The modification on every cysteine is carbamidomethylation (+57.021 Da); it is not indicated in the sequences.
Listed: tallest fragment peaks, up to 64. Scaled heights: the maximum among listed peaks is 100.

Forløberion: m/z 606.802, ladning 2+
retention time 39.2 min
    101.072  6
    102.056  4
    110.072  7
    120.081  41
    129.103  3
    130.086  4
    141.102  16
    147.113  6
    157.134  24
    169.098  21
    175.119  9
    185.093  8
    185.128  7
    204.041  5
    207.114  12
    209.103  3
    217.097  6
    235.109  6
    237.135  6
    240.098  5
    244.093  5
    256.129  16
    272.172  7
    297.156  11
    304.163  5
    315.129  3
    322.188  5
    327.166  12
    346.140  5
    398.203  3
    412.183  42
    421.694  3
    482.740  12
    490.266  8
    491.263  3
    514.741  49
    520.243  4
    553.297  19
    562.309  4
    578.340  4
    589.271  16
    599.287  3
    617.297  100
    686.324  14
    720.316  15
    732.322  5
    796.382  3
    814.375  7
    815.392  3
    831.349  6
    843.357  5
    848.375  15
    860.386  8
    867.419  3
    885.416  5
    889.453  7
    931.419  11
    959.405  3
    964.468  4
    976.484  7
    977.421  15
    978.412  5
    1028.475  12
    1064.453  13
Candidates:
1) ALPAQDPPM[Oxidation]EK | 0.99
Modifications: oxidation on M9
Theoretical neutral mass: 1211.5856 Da
Intensity explained: 50%
Cleavages seen: 7 of 10
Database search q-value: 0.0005
Protein match: Heat shock protein beta-7 (HSPB7, Q9UBY9)
Location: 33-43
Taxon: Homo sapiens
Stretches of unproven order: A1-L2, P8-E10
Peaks accounted for: [(101.072, "immonium Q"), (102.056, "immonium E"), (129.103, "y1-H2O"), (130.086, "y1-NH3"), (147.113, "y1"), (157.134, "a2"), (185.128, "b2"), (297.156, "int(PAQ)"), (315.129, "int(AQD)"), (412.183, "int(PAQD)"), (421.694, "y7-H2O^2"), (482.740, "y9-CH4SO^2"), (514.741, "y9^2"), (520.243, "y4"), (553.297, "y5-CH4SO"), (599.287, "y5-H2O"), (617.297, "y5"), (732.322, "y6"), (796.382, "y7-CH4SO"), (843.357, "y7-NH3"), (860.386, "y7"), (867.419, "y8-CH4SO"), (931.419, "y8"), (964.468, "y9-CH4SO"), (1028.475, "y9")]
Likely co-fragmented peptide: FSEQDDSVER [z=2] - y1 175.119, b2 235.109, y2 304.163, y4 490.266, y6 720.316, y7 848.375, y8 977.421, y9 1064.453

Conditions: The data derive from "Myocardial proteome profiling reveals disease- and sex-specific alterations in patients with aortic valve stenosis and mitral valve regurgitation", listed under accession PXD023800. The biological source of the sample is Homo sapiens. Conditions of this sample: run type: pooled QC; method: Q Exactive HF-X, label-free data-dependent acquisition, unfractionated. Protease: trypsin. Fragmented by HCD.